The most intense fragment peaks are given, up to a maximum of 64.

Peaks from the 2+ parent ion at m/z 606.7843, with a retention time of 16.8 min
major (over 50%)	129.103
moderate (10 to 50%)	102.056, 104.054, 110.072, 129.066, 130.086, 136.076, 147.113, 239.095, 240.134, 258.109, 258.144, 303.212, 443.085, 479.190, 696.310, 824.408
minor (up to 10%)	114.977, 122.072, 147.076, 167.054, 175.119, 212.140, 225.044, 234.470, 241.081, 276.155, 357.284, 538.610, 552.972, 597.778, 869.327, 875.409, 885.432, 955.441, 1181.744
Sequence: EQMKEQYEK (near certain)
Mods: none | Molecular formula: C51H81N13O19S | Theoretical neutral mass: 1211.5492 Da | Intensity explained: 54% | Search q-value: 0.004 | Neutral mass: 1211.554 Da
Ions assigned: 147.113 is y1 | 276.155 is y2 | 696.310 is y5 | 824.408 is y6 | 955.441 is y7 | 258.109 is b2 | 129.103 is y1-H2O | 130.086 is y1-NH3 | 258.144 is y2-H2O | 241.081 is b2-NH3 | 102.056 is a1 | 597.778 is p-H2O++ | 104.054 is immonium M | 136.076 is immonium Y

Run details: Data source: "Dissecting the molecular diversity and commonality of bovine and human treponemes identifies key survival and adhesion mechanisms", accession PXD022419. Experimental condition: organism: Treponema sp. T19; material: cell pellet. The sample was digested using trypsin. The instrument in this experiment was Q Exactive.